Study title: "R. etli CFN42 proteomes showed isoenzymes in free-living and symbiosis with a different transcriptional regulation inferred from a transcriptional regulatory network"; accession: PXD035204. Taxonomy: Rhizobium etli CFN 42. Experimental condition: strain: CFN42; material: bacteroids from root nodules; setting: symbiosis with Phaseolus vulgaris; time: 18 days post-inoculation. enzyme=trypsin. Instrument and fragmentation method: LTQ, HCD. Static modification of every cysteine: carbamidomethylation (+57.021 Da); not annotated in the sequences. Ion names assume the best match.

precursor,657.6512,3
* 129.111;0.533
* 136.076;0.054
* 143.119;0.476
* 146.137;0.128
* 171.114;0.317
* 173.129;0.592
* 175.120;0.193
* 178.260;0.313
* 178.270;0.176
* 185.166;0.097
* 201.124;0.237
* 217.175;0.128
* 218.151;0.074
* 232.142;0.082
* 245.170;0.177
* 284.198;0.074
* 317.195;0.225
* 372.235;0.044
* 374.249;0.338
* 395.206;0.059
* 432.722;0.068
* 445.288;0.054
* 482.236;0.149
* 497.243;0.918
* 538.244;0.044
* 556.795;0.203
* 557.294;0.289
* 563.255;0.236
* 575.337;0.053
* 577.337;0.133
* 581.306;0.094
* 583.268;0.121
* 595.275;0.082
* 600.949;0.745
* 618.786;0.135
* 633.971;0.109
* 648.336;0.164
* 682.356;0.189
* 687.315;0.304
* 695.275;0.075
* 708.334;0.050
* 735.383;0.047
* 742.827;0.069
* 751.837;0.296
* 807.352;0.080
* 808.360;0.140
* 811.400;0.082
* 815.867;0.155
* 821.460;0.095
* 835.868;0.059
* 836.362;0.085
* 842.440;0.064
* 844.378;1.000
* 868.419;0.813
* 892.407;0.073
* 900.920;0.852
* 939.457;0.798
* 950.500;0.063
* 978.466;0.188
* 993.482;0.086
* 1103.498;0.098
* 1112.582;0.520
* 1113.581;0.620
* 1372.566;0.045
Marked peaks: 143.119: a2 | 171.114: b2 | 175.120: y1 | 284.198: b3 | 317.195: y3 | 432.722: y7++ | 497.243: y8++ | 563.255: y15+++ | 583.268: y10++ | 600.949: y16+++ | 618.786: y11++ | 633.971: y17+++ | 687.315: y12++ | 708.334: y6 | 735.383: b7 | 742.827: y13-H2O++ | 751.837: y13++ | 807.352: y14-NH3++ | 815.867: y14++ | 835.868: y15-NH3++ | 844.378: y15++ | 892.407: y16-NH3++ | 900.920: y16++ | 978.466: b10 | 993.482: y8
Plausible peptides:
1. AVLGQEHAGDERFEDAAR (99%)
Modified residues: none | Calculated mass: 1969.9242 Da | Share of listed intensity explained: 46% | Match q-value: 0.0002 | Source protein: Probable transcriptional regulator protein, TetR family (RHE_CH03289, Q2K533)